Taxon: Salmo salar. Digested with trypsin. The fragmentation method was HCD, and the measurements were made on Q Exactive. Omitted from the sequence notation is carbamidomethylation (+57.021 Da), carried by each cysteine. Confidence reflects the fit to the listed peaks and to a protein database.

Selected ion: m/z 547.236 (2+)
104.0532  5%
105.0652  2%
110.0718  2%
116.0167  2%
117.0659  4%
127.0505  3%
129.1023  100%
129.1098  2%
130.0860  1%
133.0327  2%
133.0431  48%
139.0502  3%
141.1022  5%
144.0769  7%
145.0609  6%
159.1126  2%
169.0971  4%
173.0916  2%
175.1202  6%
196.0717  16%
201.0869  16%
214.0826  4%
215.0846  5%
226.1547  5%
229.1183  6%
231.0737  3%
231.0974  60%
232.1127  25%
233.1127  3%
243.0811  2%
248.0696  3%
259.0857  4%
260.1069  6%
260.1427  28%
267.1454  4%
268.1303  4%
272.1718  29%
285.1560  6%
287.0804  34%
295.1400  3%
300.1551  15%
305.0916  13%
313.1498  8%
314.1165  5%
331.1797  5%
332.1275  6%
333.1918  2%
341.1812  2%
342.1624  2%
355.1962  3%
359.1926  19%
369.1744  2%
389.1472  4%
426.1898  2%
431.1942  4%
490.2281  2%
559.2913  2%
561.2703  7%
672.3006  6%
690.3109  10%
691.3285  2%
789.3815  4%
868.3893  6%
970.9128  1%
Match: GSCVEAMKPD (confidence 99%)
Modified residues: only the fixed ones
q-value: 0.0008
Precursor neutral mass: 1092.457 Da
Cleavage: one end was not made by the enzyme
Peak identities:
104.0532: immonium M
117.0659: a2+
127.0505: b2-H2O+
133.0431: immonium C(cam)
145.0609: b2+
231.0974: y2+
287.0804: b3-H2O+
300.1551: VEA internal
305.0916: b3+
314.1165: EAM-H2O internal
331.1797: AMK internal
332.1275: EAM internal
341.1812: y3-H2O+
342.1624: y3-NH3+
359.1926: y3+
389.1472: CVE internal
431.1942: VEAM internal
490.2281: y4+
561.2703: y5+
672.3006: y6-H2O+
690.3109: y6+
789.3815: y7+